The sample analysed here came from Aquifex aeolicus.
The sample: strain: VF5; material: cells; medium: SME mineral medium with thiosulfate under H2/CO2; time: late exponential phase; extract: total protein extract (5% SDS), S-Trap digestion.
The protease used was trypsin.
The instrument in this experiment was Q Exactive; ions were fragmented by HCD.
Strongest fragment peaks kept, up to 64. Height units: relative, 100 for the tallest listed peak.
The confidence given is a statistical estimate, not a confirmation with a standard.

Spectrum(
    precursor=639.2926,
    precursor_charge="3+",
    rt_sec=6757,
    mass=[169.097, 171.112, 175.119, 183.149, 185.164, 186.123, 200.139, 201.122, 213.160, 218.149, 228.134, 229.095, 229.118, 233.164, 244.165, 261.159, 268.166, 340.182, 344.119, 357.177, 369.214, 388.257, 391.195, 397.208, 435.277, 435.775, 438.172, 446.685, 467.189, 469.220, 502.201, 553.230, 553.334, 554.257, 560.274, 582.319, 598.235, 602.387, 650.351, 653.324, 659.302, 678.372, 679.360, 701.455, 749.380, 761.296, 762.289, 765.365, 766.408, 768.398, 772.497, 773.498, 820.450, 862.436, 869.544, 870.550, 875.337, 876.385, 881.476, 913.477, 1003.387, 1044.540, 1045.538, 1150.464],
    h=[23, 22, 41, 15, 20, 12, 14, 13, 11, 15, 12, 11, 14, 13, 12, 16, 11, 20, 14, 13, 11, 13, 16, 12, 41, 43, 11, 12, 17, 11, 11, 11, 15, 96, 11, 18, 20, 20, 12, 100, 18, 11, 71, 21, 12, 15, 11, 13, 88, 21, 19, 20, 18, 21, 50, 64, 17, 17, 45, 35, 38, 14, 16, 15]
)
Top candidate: AEHEMYNQFLVYTDR 0.99
Modifications: none
Monoisotopic mass: 1914.8570 Da
Precursor mass error: -0.6 ppm
Share of listed intensity explained: 36%
Protein: NADH-quinone oxidoreductase subunit C/D 1 (nuoC1, O66826)
Position in protein: 263-277
Taxon: Aquifex aeolicus
Specificity: one end was not made by the enzyme
Order not shown by the fragments: A1-E4, T13-D14
Interpreted peaks:
175.119,y1
391.195,y3
438.172,b7 2+
467.189,b4
502.201,b8 2+
554.257,y4
598.235,b5
653.324,y5
749.380,y6-NH3
761.296,b6
766.408,y6
875.337,b7
913.477,y7
1003.387,b8
1150.464,b9